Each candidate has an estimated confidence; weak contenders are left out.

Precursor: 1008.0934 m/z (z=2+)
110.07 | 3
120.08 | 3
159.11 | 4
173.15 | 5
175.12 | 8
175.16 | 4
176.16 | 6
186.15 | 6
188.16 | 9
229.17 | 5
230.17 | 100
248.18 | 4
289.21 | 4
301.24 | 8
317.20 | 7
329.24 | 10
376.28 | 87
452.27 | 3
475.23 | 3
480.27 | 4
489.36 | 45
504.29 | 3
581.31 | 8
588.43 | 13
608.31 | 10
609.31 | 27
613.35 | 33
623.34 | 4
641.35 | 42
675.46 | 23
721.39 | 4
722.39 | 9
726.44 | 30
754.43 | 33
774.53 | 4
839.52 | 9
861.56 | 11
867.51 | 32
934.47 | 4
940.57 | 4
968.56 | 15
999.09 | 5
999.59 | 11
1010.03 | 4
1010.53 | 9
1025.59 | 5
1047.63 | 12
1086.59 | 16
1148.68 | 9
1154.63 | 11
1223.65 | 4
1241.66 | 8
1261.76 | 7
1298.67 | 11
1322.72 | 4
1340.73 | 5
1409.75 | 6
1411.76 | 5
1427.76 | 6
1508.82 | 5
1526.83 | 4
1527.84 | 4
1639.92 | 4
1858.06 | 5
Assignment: (+229.16)-VD(-18.01)QSILTGESVSVIK(+229.16) (75%); alternatively (+229.16)-VDQS(-18.01)ILTGESVSVIK(+229.16) (15%)
Peak labels for the first candidate: [(230.17, "intact tag"), (376.28, "y1"), (489.36, "y2"), (641.35, "b4"), (754.43, "b5"), (613.35, "a4"), (867.51, "b6"), (726.44, "a5"), (675.46, "y4"), (968.56, "b7"), (588.43, "y3"), (1047.63, "y8"), (861.56, "y6"), (999.59, "prec-NH3++"), (1154.63, "b9"), (329.24, "b1"), (1148.68, "y9"), (839.52, "a6"), (1241.66, "b10"), (301.24, "a1"), (1261.76, "y10"), (1409.75, "b12-H2O"), (1427.76, "b12"), (1340.73, "b11"), (999.09, "prec-H2O++"), (1025.59, "b8"), (1508.82, "b13-H2O"), (774.53, "y5"), (623.34, "b4-H2O"), (1527.84, "b13 13C"), (940.57, "a7"), (1223.65, "b10-H2O"), (1639.92, "b14"), (1322.72, "b11-H2O"), (1526.83, "b13")]

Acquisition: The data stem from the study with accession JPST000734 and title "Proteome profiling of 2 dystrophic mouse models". Organism(s): Mus musculus. Recorded for this sample: strain: C57BL/6 background; material: tibialis anterior muscle; health: mixed: healthy and Duchenne muscular dystrophy models; multiplexed genotypes: wild type, mdx, mdx52 (3 mice each); fraction: IEF fraction 33. Cleavage enzyme: trypsin. The spectra come from Q Exactive, and fragmentation was by HCD.